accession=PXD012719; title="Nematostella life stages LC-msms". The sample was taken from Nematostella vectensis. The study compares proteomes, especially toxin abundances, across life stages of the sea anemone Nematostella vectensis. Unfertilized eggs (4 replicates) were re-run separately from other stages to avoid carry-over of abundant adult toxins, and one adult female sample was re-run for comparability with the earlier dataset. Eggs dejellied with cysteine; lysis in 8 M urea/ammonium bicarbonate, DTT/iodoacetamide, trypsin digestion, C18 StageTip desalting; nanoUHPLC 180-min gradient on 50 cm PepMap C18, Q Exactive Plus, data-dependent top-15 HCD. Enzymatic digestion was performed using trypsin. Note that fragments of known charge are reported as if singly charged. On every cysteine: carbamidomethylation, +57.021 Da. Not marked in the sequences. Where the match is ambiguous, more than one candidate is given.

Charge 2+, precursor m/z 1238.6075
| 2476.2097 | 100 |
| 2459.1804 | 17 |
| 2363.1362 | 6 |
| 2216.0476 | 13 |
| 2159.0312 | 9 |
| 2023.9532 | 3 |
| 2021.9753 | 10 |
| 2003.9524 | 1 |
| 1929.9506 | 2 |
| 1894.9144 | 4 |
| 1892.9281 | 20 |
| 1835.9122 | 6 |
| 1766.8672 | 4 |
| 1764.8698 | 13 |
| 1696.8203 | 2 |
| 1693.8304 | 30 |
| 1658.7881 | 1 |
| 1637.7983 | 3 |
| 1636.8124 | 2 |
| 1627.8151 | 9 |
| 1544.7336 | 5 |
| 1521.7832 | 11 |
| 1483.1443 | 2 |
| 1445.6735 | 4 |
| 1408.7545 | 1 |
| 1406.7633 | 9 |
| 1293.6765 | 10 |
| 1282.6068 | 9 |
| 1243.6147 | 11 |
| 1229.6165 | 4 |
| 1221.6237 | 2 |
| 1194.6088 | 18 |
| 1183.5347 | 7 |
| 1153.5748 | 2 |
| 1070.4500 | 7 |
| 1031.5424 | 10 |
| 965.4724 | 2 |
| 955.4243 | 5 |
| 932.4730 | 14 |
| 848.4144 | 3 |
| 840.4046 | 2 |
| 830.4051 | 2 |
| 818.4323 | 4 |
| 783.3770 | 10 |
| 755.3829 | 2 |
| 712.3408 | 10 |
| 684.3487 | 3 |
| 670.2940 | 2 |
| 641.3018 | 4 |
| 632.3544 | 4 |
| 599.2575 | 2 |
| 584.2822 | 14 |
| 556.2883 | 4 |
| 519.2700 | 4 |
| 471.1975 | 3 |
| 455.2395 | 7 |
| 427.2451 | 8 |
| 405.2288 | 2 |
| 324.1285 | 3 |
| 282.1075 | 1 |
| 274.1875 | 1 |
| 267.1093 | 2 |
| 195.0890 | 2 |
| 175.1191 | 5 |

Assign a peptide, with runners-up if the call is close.
IFGHEGAAGDDIVYVNWLNMVR
Estimated probability: 99%
Lower-ranked matches: nothing close

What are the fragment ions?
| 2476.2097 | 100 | [prec]
| 2459.1804 | 17 | [?]
| 2363.1362 | 6 | [y21]
| 2216.0476 | 13 | [y20]
| 2159.0312 | 9 | [y19]
| 2023.9532 | 3 | [?]
| 2021.9753 | 10 | [y18]
| 2003.9524 | 1 | [y18-H2O]
| 1929.9506 | 2 | [?]
| 1894.9144 | 4 | [?]
| 1892.9281 | 20 | [y17]
| 1835.9122 | 6 | [y16]
| 1766.8672 | 4 | [?]
| 1764.8698 | 13 | [y15]
| 1696.8203 | 2 | [?]
| 1693.8304 | 30 | [y14]
| 1658.7881 | 1 | [b16]
| 1637.7983 | 3 | [?]
| 1636.8124 | 2 | [y13]
| 1627.8151 | 9 | [?]
| 1544.7336 | 5 | [b15]
| 1521.7832 | 11 | [y12]
| 1483.1443 | 2 | [?]
| 1445.6735 | 4 | [b14]
| 1408.7545 | 1 | [?]
| 1406.7633 | 9 | [y11]
| 1293.6765 | 10 | [y10]
| 1282.6068 | 9 | [b13]
| 1243.6147 | 11 | [?]
| 1229.6165 | 4 | [?]
| 1221.6237 | 2 | [?]
| 1194.6088 | 18 | [y9]
| 1183.5347 | 7 | [b12]
| 1153.5748 | 2 | [?]
| 1070.4500 | 7 | [b11]
| 1031.5424 | 10 | [y8]
| 965.4724 | 2 | [?]
| 955.4243 | 5 | [b10]
| 932.4730 | 14 | [y7]
| 848.4144 | 3 | [?]
| 840.4046 | 2 | [b9]
| 830.4051 | 2 | [?]
| 818.4323 | 4 | [y6]
| 783.3770 | 10 | [b8]
| 755.3829 | 2 | [a8]
| 712.3408 | 10 | [b7]
| 684.3487 | 3 | [a7]
| 670.2940 | 2 | [?]
| 641.3018 | 4 | [b6]
| 632.3544 | 4 | [y5]
| 599.2575 | 2 | [?]
| 584.2822 | 14 | [b5]
| 556.2883 | 4 | [a5]
| 519.2700 | 4 | [y4]
| 471.1975 | 3 | [internal-FGHE]
| 455.2395 | 7 | [b4]
| 427.2451 | 8 | [a4]
| 405.2288 | 2 | [y3]
| 324.1285 | 3 | [internal-GHE]
| 282.1075 | 1 | [?]
| 274.1875 | 1 | [y2]
| 267.1093 | 2 | [internal-HE]
| 195.0890 | 2 | [internal-GH]
| 175.1191 | 5 | [y1]

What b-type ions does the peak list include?
b4, b5, b6, b7, b8, b9, b10, b11, b12, b13, b14, b15 and b16.